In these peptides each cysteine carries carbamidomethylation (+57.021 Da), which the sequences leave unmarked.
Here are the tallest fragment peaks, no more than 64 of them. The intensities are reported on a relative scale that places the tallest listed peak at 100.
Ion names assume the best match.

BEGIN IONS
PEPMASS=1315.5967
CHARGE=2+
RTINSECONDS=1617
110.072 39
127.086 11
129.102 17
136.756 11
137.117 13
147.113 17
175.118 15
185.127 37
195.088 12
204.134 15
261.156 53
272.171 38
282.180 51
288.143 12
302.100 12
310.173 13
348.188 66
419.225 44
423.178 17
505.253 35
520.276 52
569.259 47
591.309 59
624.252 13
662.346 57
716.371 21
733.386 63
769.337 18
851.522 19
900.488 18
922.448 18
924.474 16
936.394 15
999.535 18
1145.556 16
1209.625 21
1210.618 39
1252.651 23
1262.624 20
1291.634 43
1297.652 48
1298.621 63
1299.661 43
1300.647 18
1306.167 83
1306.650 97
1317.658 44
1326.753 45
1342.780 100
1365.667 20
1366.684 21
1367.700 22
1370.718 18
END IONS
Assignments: {"147.113": "y1", "204.134": "y2", "261.156": "y3", "348.188": "y4", "419.225": "y5", "520.276": "y6", "591.309": "y7", "662.346": "y8", "733.386": "y9", "195.088": "b2", "423.178": "b6", "624.252": "b9", "936.394": "b13", "129.102": "y1-H2O", "110.072": "imm H"}
Proposed peptide: HGGGGGGGSGPSAGSGGGGFGGSAAVAAATASGGK
Confidence: very likely, 90%
Mods: none; Bond coverage: 13 of 34; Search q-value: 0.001

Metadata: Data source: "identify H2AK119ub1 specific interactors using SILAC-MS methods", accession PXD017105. Sample from Homo sapiens. Sample conditions: strain: HEK293T; material: nuclear extract pull-down; extract: mononucleosome pull-down, in-gel digest; bait: H2AK119ub1 mononucleosome and unmodified H2A mononucleosome mixed. Digestion protease: trypsin. MS2 spectra: HCD, acquired on Q Exactive.